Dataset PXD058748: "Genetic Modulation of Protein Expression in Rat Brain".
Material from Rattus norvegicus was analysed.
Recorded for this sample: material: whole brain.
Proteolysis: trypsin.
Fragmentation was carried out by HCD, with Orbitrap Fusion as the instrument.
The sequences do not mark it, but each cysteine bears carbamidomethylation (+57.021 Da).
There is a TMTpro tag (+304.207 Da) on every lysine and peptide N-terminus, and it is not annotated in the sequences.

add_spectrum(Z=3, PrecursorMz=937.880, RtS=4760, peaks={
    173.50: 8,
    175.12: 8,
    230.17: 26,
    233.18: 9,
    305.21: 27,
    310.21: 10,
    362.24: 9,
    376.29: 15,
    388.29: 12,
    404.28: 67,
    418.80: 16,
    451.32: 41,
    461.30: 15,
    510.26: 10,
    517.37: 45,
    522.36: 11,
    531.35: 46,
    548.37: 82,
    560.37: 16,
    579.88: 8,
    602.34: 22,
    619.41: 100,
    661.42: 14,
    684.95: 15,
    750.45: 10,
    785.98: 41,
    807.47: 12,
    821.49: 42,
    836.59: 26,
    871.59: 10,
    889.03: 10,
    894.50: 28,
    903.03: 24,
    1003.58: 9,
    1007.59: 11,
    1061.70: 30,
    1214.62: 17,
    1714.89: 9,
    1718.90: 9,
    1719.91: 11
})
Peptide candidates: {"VKPQPPLSDAYLSGMPAK": "confident"}
Mods: only the fixed ones; Elemental formula: C110[13C]21H214N24[15N]6O34S; Calculated monoisotopic mass: 2810.6186 Da; Backbone bonds with an ion: 14 of 17; Observed mass: 2810.618 Da
Peaks accounted for: 619.41 y3 | 404.28 b1 | 531.35 b4++ | 821.49 b10++ | 785.98 b9++ | 451.32 y1 | 1061.70 b4 | 894.50 y6 | 305.21 intact tag | 836.59 b2 | 903.03 b11++ | 418.80 b2++ | 376.29 a1 | 684.95 b7++ | 807.47 y5 | 522.36 y2 | 1007.59 y7 | 310.21 y3++ | 750.45 y4 | 510.26 int. PPLSD | 579.88 b5++